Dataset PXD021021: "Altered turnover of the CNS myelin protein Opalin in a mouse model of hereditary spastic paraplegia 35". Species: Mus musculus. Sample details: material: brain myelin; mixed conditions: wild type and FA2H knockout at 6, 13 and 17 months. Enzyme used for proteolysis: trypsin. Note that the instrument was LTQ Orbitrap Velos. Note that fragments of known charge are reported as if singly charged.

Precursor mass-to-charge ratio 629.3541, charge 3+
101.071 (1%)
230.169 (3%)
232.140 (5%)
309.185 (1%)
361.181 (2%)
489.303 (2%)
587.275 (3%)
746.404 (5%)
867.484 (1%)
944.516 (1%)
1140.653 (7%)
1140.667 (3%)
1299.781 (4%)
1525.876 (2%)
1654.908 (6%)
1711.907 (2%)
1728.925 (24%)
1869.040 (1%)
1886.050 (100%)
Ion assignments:
* 232.140 = y2 +GR
* 361.181 = y3 +E
* 587.275 = y5 +PE
* 1140.653 = y8 +PVK[TMT6plex]
* 489.303 = b2 +MK[TMT6plex]
* 309.185 = b3++ +Q
* 746.404 = b4 +E
* 1299.781 = b7 +PVK[TMT6plex]
* 1525.876 = b9 +PE
* 1654.908 = b10 +E
* 1886.050 = p
* 101.071 = Imm-Q
* 230.169 = whole tag
Peptide: MK[TMT6plex]QEPVK[TMT6plex]PEEGR
Certainty: 0.99
PTMs: a TMT 6/10/11-plex tag on K2 and a TMT 6/10/11-plex tag on K7; Monoisotopic mass: 1885.0497 Da; Cleavages seen: 6 of 11; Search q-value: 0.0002; Organism: Mus musculus